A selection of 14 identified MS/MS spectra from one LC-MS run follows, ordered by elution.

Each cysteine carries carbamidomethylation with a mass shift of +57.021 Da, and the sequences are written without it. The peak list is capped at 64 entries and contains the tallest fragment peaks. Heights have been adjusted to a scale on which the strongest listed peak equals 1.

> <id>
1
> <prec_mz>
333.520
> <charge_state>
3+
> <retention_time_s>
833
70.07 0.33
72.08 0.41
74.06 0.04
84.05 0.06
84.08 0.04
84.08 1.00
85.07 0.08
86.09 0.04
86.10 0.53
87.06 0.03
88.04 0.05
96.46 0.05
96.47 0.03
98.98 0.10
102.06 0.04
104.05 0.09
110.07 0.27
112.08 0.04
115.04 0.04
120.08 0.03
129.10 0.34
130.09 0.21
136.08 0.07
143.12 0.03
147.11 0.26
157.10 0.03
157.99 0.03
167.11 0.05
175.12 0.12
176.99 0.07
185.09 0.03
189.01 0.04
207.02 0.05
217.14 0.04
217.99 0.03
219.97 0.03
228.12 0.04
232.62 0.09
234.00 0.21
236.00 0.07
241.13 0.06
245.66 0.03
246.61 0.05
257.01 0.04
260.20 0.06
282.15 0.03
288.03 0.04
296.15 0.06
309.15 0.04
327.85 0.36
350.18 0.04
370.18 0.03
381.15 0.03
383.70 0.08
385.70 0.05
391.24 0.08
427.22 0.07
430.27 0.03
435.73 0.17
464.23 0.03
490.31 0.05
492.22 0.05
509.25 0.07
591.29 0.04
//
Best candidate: KNEHVMIK (confidence 0.98)
Mods: none | Matched intensity: 66% | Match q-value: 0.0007 | Order not fixed by the main ion series: N2-H4
Peak assignments:
84.08  immonium K-NH3
86.10  immonium L/I
72.08  immonium V
327.85  prec-NH3(3+)
129.10  y1-H2O
110.07  immonium H
147.11  y1
130.09  y1-NH3
435.73  y7(2+)
104.05  immonium M
391.24  y3
427.22  y7-NH3(2+)
509.25  b4
84.05  immonium E-H2O
296.15  b5-NH3(2+)
260.20  y2
492.22  b4-NH3
246.61  b4-NH3(2+)
490.31  y4
591.29  b5-NH3
74.06  y1(2+)
102.06  immonium E
381.15  int NEH
245.66  y4(2+)
370.18  b6(2+)
87.06  immonium N

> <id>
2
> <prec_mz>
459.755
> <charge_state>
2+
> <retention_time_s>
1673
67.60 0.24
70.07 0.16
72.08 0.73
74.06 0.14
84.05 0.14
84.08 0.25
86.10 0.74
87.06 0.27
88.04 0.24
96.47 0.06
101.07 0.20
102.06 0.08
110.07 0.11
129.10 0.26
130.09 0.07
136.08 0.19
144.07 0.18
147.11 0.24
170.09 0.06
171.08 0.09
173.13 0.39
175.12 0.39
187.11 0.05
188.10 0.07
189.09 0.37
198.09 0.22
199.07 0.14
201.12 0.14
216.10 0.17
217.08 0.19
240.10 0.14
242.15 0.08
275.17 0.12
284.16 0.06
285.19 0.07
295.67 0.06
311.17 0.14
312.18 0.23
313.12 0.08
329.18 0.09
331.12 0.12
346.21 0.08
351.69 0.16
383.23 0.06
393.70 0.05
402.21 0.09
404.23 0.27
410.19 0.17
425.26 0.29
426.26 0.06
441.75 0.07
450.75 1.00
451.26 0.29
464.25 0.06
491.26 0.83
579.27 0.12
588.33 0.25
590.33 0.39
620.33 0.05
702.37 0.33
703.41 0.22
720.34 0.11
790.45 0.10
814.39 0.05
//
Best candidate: QSIVSGATR (confidence 0.99)
Mods: none | Matched intensity: 51% | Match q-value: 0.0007 | Order not fixed by the main ion series: G6-T8
Peak assignments:
450.75  prec-H2O(2+)
491.26  y5
86.10  immonium L/I
72.08  immonium V
175.12  y1
590.33  y6
173.13  int SI-CO
404.23  y4
703.41  y7
198.09  b2-H2O
101.07  a1
216.10  b2
84.05  immonium Q-NH3
201.12  int SI
311.17  b3-H2O
74.06  immonium T
199.07  b2-NH3
790.45  y8
329.18  b3
188.10  a2
295.67  y6(2+)
187.11  int VS

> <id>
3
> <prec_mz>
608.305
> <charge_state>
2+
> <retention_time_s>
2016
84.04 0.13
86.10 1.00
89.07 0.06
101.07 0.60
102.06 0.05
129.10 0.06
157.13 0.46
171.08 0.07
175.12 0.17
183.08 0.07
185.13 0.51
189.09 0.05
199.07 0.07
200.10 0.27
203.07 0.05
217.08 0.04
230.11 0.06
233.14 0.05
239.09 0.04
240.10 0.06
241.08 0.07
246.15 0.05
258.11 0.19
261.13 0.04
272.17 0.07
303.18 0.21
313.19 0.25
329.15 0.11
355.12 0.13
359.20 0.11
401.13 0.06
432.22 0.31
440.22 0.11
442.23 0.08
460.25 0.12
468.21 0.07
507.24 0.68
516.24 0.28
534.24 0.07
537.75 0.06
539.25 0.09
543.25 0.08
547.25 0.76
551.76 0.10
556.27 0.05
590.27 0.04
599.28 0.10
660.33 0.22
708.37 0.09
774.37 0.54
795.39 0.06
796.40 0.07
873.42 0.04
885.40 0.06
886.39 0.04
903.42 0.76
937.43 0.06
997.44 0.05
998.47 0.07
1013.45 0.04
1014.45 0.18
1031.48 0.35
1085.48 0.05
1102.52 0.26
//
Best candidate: IAQENIDEGAR (confidence 0.99)
Mods: none | Matched intensity: 81% | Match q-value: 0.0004 | Order not fixed by the main ion series: none
Peak assignments:
86.10  immonium L/I
547.25  y5
903.42  y8
507.24  y9-H2O(2+)
101.07  immonium Q
774.37  y7
185.13  b2
157.13  a2
1031.48  y9
432.22  y4
516.24  y9(2+)
200.10  int AQ
1102.52  y10
313.19  b3
660.33  y6
303.18  y3
258.11  int QE
1014.45  y9-NH3
175.12  y1
84.04  immonium E-H2O
329.15  int AQE
551.76  y10(2+)
539.25  b5-NH3
442.23  b4
543.25  y10-NH3(2+)
230.11  int QE-CO
885.40  y8-H2O
240.10  int QE-H2O
556.27  b5
102.06  immonium E
1085.48  y10-NH3
246.15  y2
886.39  y8-NH3

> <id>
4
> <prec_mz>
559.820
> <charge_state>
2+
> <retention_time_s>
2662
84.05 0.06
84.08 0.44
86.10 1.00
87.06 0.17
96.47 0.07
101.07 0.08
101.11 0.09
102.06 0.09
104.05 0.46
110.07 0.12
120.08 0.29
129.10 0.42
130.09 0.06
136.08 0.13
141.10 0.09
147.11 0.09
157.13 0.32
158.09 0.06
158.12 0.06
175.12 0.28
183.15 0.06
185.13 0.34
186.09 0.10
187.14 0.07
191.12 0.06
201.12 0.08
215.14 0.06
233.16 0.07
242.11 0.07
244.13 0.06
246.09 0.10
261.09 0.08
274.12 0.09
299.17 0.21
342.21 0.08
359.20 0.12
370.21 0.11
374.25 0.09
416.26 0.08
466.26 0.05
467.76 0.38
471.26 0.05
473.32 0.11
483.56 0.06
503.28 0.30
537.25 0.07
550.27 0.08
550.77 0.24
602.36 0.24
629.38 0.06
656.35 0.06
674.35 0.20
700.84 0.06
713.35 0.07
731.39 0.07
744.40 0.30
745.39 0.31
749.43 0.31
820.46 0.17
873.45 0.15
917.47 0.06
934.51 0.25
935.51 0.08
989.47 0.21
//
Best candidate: LANAFEVAKR (confidence 0.99)
Mods: none | Matched intensity: 57% | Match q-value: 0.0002 | Order not fixed by the main ion series: A8-K9
Peak assignments:
86.10  immonium L/I
84.08  immonium K-NH3
467.76  y8(2+)
185.13  b2
157.13  a2
745.39  b7
749.43  y6
503.28  y9(2+)
120.08  immonium F
175.12  y1
934.51  y8
602.36  y5
299.17  b3
87.06  immonium N
820.46  y7
370.21  b4
473.32  y4
186.09  int AN
101.11  immonium K
374.25  y3
102.06  immonium E
342.21  a4
917.47  y8-NH3
84.05  immonium E-H2O
158.09  y1-NH3

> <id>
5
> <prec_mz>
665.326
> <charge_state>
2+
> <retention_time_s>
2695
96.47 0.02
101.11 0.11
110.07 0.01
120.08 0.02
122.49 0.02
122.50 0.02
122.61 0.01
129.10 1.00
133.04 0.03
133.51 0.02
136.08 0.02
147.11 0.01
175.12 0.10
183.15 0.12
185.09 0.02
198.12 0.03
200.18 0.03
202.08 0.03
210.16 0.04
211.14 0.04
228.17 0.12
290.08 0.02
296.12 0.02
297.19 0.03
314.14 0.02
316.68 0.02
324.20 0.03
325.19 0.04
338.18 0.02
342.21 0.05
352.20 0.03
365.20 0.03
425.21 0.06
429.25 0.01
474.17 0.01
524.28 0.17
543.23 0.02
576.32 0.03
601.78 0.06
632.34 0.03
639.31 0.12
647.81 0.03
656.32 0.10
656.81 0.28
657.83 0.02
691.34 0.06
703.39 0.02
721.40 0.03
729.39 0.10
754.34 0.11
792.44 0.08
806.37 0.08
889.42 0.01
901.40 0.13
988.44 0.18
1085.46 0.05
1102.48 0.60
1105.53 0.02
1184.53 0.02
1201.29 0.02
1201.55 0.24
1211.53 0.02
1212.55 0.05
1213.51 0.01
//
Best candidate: KVNSFDDVSYR (confidence 0.99)
Mods: none | Matched intensity: 59% | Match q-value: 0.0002 | Order not fixed by the main ion series: none
Peak assignments:
1102.48  y9
656.81  prec-NH3(2+)
1201.55  y10
988.44  y8
524.28  y4
901.40  y7
228.17  b2
639.31  y5
754.34  y6
101.11  a1
175.12  y1
656.32  prec-H2O(2+)
806.37  b7
425.21  y3
691.34  b6
1085.46  y9-NH3
342.21  b3
210.16  b2-H2O
325.19  b3-NH3
211.14  b2-NH3
200.18  a2
324.20  b3-H2O
202.08  int NS
576.32  b5
120.08  immonium F
338.18  y2
136.08  immonium Y
543.23  y9-NH3(2+)
1184.53  y10-NH3
429.25  b4

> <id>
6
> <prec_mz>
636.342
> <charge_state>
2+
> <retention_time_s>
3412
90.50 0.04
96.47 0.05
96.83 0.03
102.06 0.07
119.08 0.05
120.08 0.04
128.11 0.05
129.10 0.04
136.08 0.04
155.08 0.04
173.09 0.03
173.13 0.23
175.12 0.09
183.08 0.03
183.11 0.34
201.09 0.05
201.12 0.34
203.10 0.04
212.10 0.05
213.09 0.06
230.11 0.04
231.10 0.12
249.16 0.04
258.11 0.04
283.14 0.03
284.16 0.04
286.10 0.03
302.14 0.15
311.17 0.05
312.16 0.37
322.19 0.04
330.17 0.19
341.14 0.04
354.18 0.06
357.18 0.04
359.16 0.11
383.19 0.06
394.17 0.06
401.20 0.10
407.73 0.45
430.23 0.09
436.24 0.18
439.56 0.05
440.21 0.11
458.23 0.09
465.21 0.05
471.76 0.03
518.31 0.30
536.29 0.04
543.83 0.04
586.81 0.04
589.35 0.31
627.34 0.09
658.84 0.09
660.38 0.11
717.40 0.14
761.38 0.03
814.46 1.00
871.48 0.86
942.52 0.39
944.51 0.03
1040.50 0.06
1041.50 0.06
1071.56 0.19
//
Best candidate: VTEAGPGAAPVFR (confidence 0.99)
Mods: none | Matched intensity: 86% | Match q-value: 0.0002 | Order not fixed by the main ion series: P10-V11
Peak assignments:
814.46  y8
871.48  y9
407.73  y8(2+)
942.52  y10
312.16  b3-H2O
183.11  b2-H2O
201.12  b2
589.35  y5
518.31  y4
173.13  a2
330.17  b3
1071.56  y11
436.24  y9(2+)
302.14  int TEA
717.40  y7
231.10  int TE
660.38  y6
359.16  int TEAG
440.21  b5-H2O
401.20  b4
430.23  a5
627.34  prec-H2O(2+)
458.23  b5
175.12  y1
102.06  immonium E
213.09  int TE-H2O
383.19  b4-H2O
201.09  int EA
212.10  int GPG
155.08  int GP
586.81  y12(2+)
120.08  immonium F
203.10  int TE-CO
322.19  y2
258.11  int EAG
283.14  int AGPG
471.76  y10(2+)
173.09  int EA-CO
183.08  int EA-H2O

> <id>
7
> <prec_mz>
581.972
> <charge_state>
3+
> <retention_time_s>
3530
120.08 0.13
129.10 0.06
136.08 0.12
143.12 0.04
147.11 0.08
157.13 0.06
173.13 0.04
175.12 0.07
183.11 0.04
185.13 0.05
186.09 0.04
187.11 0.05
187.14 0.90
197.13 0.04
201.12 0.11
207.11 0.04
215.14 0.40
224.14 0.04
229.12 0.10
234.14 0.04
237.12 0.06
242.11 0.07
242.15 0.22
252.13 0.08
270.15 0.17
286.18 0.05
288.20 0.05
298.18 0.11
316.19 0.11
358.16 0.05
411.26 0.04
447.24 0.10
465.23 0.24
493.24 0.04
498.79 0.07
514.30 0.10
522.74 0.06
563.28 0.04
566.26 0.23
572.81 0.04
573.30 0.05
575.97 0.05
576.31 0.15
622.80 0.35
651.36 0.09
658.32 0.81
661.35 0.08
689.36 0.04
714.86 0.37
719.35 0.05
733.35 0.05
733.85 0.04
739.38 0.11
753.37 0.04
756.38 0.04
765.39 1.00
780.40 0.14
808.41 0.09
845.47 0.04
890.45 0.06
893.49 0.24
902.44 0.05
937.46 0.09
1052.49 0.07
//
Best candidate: TLTIALSDGGRPDNTGR (confidence 0.99)
Mods: none | Matched intensity: 61% | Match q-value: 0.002 | Order not fixed by the main ion series: T1-L2, G9-G16
Peak assignments:
765.39  y15(2+)
187.14  a2
658.32  y13(2+)
215.14  b2
714.86  y14(2+)
622.80  y12(2+)
465.23  y9(2+)
566.26  y11(2+)
201.12  int LS
316.19  b3
298.18  b3-H2O
175.12  y1
522.74  y10(2+)
157.13  int IA-CO
575.97  prec-H2O(3+)
185.13  int IA
286.18  int TIA
173.13  int LS-CO
411.26  b4-H2O
183.11  int LS-H2O
197.13  b2-H2O
756.38  y15-H2O(2+)

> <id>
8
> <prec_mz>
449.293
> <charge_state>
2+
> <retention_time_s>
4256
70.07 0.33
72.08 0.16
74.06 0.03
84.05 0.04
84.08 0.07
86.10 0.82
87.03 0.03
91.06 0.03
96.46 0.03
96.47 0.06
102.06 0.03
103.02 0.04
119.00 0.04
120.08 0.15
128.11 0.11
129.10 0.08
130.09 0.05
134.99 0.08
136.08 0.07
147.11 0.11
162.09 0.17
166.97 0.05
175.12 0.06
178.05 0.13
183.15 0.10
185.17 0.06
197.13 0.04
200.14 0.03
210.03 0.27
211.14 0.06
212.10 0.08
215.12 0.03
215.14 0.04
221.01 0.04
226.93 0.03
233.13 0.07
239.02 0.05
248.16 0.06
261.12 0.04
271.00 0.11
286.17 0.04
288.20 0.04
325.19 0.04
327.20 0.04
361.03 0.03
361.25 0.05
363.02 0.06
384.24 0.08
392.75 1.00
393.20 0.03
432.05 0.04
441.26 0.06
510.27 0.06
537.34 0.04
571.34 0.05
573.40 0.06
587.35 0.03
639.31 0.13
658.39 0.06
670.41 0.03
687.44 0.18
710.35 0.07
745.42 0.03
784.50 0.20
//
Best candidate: LPNLVLTK (confidence 0.99)
Mods: none | Matched intensity: 59% | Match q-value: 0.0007 | Order not fixed by the main ion series: L4-V5
Peak assignments:
392.75  y7(2+)
86.10  immonium L/I
70.07  immonium P
784.50  y7
687.44  y6
72.08  immonium V
147.11  y1
183.15  a2
384.24  y7-NH3(2+)
212.10  int PN
129.10  y1-H2O
84.08  immonium K-NH3
248.16  y2
211.14  b2
573.40  y5
361.25  y3
130.09  y1-NH3
327.20  int NLV
325.19  b3
537.34  b5
215.14  int LT
197.13  int LT-H2O
74.06  immonium T
670.41  y6-NH3

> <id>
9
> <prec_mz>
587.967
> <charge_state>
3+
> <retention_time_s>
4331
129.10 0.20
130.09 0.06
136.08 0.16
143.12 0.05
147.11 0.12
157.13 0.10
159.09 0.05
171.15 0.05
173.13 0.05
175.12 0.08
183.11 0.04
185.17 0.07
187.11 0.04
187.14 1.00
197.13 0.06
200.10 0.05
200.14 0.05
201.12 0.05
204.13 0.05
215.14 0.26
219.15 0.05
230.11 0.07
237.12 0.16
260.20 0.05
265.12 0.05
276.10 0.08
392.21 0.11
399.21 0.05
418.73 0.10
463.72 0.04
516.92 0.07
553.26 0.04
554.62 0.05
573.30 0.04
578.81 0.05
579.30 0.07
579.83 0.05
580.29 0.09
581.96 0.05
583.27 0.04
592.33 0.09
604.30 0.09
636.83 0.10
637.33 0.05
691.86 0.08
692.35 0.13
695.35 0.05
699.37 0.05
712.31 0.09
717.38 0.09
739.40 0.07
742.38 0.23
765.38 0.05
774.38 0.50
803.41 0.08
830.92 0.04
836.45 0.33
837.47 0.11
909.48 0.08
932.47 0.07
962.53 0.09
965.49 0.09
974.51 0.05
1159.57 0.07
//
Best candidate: TLM[+15.9949]QLGHEPFSLSTGK (confidence 0.99)
Mods: oxidation on M3 | Matched intensity: 64% | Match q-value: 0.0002 | Order not fixed by the main ion series: M3-Q4, G6-H7, S11-L12, S13-T14
Peak assignments:
187.14  a2
774.38  y14(2+)
836.45  y8
215.14  b2
742.38  y14-CH4SO(2+)
129.10  y1-H2O
692.35  y13-NH3(2+)
147.11  y1
392.21  y4
418.73  y8(2+)
636.83  y12(2+)
592.33  y6
965.49  y9
580.29  y11(2+)
276.10  int M[+15.9949]Q
691.86  y13-H2O(2+)
1159.57  y11
739.40  y7
197.13  b2-H2O
130.09  y1-NH3
204.13  y2
173.13  int SL-CO
581.96  prec-H2O(3+)
201.12  int SL
765.38  y14-H2O(2+)
399.21  b7(2+)
463.72  b8(2+)
187.11  y2-NH3
830.92  y15(2+)
183.11  int SL-H2O

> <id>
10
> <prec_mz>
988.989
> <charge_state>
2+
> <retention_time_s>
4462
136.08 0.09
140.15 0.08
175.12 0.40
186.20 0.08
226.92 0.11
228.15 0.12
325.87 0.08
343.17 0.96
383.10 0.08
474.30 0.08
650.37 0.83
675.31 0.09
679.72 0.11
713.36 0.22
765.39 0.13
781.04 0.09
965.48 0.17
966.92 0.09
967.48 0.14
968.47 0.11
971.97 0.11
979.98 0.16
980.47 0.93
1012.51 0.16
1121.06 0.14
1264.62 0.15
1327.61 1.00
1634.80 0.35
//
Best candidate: RADQIEAVEAEDYLAQR (confidence 0.90)
Mods: none | Matched intensity: 80% | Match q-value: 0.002 | Order not fixed by the main ion series: R1-A2, Q4-E6, A7-E9, A10-E11, Y13-Q16
Peak assignments:
1327.61  b12
343.17  b3
980.47  prec-NH3(2+)
650.37  y5
175.12  y1
1634.80  y14
713.36  b6
965.48  y8
979.98  prec-H2O(2+)
1012.51  b9
1264.62  y11
765.39  y6
228.15  b2
136.08  immonium Y

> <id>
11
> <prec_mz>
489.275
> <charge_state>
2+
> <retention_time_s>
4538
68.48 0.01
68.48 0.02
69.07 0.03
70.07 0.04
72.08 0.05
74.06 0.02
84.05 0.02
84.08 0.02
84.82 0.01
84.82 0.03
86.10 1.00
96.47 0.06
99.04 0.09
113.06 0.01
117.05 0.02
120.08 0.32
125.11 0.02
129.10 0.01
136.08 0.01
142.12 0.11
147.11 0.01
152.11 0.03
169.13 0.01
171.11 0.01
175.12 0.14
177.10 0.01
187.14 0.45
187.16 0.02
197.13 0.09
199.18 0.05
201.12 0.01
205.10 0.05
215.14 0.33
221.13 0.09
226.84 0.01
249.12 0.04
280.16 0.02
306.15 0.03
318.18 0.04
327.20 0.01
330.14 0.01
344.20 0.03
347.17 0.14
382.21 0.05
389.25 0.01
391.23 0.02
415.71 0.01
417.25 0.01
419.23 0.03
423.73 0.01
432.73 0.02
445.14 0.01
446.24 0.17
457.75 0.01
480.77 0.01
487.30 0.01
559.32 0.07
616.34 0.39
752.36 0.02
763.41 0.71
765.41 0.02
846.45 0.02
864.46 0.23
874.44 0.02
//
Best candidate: ITFGLVGDR (confidence 0.99)
Mods: none | Matched intensity: 85% | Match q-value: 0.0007 | Order not fixed by the main ion series: G7-D8
Peak assignments:
86.10  immonium L/I
763.41  y7
187.14  a2
616.34  y6
215.14  b2
120.08  immonium F
864.46  y8
446.24  y4
175.12  y1
347.17  y3
221.13  int TF-CO
197.13  b2-H2O
559.32  y5
205.10  int FG
382.21  y7(2+)
72.08  immonium V
249.12  int TF
318.18  int FGL
419.23  b4
344.20  b3-H2O
306.15  int TFG
74.06  immonium T
391.23  a4
432.73  y8(2+)
846.45  y8-H2O
280.16  y5(2+)
327.20  int GLVG
330.14  y3-NH3
417.25  int FGLV
177.10  int FG-CO
171.11  int GL

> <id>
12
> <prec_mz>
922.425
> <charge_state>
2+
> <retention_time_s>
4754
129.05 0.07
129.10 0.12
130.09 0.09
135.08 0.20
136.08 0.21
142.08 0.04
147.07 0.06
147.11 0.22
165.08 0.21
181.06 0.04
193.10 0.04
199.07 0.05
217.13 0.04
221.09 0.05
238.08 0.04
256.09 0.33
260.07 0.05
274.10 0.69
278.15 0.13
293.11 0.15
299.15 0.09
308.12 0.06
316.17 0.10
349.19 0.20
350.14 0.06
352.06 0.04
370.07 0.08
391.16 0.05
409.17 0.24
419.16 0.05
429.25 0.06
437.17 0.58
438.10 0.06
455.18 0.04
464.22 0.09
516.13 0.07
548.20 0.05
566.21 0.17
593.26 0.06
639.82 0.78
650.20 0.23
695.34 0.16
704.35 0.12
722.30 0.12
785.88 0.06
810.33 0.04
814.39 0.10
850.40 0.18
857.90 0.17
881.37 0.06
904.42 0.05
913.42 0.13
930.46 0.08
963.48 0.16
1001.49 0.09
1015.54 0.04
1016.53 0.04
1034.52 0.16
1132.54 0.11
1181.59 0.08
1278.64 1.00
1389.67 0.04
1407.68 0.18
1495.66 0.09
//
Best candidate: [+42.0106]-SSGYEPFALKEEDAMK (confidence 0.99)
Mods: acetylation on the N-terminus | Matched intensity: 80% | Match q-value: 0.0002 | Order not fixed by the main ion series: none
Peak assignments:
1278.64  y11
639.82  y11(2+)
274.10  b3
437.17  b4
256.09  b3-H2O
409.17  a4
147.11  y1
136.08  immonium Y
349.19  y3
850.40  y7
1407.68  y12
857.90  y15(2+)
566.21  b5
963.48  y8
1034.52  y9
695.34  y12-H2O(2+)
293.11  int YE
913.42  prec-H2O(2+)
278.15  y2
129.10  y1-H2O
722.30  y6
704.35  y12(2+)
316.17  int PFA
814.39  y14(2+)
464.22  y4
130.09  y1-NH3
1495.66  b13
1181.59  y10
593.26  y5
429.25  int PFAL
785.88  y13(2+)
350.14  int GYE
881.37  b8
308.12  int SGY
221.09  int GY
548.20  b5-H2O
419.16  b4-H2O
199.07  b2-H2O
193.10  int GY-CO
810.33  b7
1389.67  y12-H2O

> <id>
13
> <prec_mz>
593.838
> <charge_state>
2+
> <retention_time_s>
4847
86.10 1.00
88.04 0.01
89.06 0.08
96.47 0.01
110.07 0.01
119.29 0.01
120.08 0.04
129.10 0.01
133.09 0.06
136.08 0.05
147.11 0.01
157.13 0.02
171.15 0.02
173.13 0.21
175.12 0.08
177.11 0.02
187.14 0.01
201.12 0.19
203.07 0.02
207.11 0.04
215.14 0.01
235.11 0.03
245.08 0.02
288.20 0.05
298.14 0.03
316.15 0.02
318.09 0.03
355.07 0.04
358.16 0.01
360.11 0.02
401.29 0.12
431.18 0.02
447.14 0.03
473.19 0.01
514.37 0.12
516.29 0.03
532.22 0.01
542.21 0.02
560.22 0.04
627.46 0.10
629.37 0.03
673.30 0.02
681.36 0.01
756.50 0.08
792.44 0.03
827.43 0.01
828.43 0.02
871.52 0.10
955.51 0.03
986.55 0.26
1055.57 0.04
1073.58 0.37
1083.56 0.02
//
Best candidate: ISDDELIIIR (confidence 0.99)
Mods: none | Matched intensity: 83% | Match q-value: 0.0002 | Order not fixed by the main ion series: none
Peak assignments:
86.10  immonium L/I
1073.58  y9
986.55  y8
173.13  a2
201.12  b2
514.37  y4
401.29  y3
627.46  y5
871.52  y7
175.12  y1
756.50  y6
288.20  y2
560.22  b5
1055.57  y9-H2O
298.14  b3-H2O
447.14  int SDDE
318.09  int SDD
673.30  b6
431.18  b4
542.21  b5-H2O
316.15  b3
203.07  int SD
245.08  int DE
360.11  int DDE
532.22  a5
88.04  immonium D
358.16  int DEL
473.19  int DDEL

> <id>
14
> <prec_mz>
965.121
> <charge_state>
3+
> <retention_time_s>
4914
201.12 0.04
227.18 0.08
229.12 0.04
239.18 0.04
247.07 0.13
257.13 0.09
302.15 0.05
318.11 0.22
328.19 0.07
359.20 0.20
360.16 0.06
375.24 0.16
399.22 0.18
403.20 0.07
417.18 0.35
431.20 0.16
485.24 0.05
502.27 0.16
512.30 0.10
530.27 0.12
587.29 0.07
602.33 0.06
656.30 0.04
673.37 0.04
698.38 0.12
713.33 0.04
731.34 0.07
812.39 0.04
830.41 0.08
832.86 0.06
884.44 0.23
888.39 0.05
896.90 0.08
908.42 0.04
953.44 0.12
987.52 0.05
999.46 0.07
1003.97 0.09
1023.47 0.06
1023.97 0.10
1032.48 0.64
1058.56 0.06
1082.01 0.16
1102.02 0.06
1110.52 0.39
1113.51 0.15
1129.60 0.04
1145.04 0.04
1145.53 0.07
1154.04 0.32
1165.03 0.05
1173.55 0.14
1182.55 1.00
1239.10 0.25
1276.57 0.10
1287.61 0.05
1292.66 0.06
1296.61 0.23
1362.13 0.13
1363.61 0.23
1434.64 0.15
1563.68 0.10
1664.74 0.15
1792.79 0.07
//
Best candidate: VAMDLGSGVGTLQTEASYNDGEWHSIR (confidence 0.99)
Mods: none | Matched intensity: 86% | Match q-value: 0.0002 | Order not fixed by the main ion series: V1-A2, G21-E22, S25-R27
Peak assignments:
1182.55  y22(2+)
1032.48  y18(2+)
1110.52  y20(2+)
417.18  b4
1154.04  y21(2+)
1239.10  y23(2+)
1296.61  y24(2+)
1363.61  y11
884.44  y7
318.11  int AMD
502.27  a5
375.24  y3
1082.01  y19(2+)
431.20  int AMDL
1113.51  y9
1434.64  y12
1664.74  y14
1173.55  y22-H2O(2+)
247.07  int MD
1362.13  y25(2+)
698.38  y5
530.27  b5
953.44  y16(2+)
1563.68  y13
1276.57  y10
1023.97  y18-NH3(2+)
512.30  y4
1003.97  y17(2+)
896.90  y15(2+)
830.41  b9
1145.53  y21-NH3(2+)
731.34  b8
999.46  y8
1792.79  y15
587.29  b6
360.16  int MDL
1023.47  y18-H2O(2+)
832.86  y14(2+)
302.15  b3
1287.61  y24-H2O(2+)
888.39  y15-NH3(2+)
1145.04  y21-H2O(2+)
908.42  y25(3+)
713.33  b8-H2O
812.39  b9-H2O
656.30  b7-H2O
229.12  int DL
201.12  int SI

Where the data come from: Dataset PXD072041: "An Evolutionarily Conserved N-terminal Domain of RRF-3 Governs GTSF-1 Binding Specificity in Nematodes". The study's record names Caenorhabditis briggsae and Pristionchus pacificus. The study tests whether the nematode GTSF-1 binds the RNA-dependent RNA polymerase RRF-3, rather than PIWI, across nematode species, and maps the binding domain. Immunoprecipitation with mass spectrometry of GTSF-1 from gravid adult lysates of C. briggsae and P. pacificus was compared with rabbit IgG control pull-downs or gtsf-1 deletion animals, with 4 biological replicates. Recorded for this sample: material: whole animals (gravid adults); genotype: wild type; treatment: IgG control (rabbit IgG); time: adult; extract: immunoprecipitation. Digested with trypsin. Instrument used: Q Exactive Plus. Fragmentation used: HCD.